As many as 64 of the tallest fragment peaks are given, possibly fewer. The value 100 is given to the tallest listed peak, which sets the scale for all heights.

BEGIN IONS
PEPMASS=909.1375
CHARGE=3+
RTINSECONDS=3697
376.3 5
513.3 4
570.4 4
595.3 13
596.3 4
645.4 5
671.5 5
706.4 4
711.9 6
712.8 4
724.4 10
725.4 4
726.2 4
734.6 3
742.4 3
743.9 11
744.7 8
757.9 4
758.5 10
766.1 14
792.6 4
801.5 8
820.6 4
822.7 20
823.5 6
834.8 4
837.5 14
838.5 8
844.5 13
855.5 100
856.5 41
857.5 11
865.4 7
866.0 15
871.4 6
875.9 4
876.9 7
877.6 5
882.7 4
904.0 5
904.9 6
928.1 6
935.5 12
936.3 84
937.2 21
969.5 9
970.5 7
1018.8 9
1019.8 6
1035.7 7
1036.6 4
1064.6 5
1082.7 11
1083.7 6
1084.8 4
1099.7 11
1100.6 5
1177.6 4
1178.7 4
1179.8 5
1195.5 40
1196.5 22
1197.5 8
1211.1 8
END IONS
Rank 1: (itraq8)-AM(ox)EGIFIK(itraq8)P(ox)GADPSTGHDEL (confidence 40%)
What each peak is: [(513.3, "y4"), (570.4, "y5"), (671.5, "y6"), (758.5, "y7"), (837.5, "y8-H2O"), (838.5, "y8-H2O iso1"), (855.5, "y8"), (856.5, "y8 iso1"), (936.3, "b12 2+"), (969.5, "b6"), (1064.6, "b7-H2O"), (1082.7, "b7"), (1083.7, "b7 iso1")]

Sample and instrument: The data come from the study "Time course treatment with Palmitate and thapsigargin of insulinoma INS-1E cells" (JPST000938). In terms of species, the sample is from Rattus rattus. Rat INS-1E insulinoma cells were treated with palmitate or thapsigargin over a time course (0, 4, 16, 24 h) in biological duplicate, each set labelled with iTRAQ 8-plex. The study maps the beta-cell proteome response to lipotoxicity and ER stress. The sample: material: INS-1E insulinoma cells; strain: INS-1E. The digest was prepared with trypsin. Instrument: LTQ Orbitrap Velos, CID. MS2 resolution: low (0.5 m/z tolerance).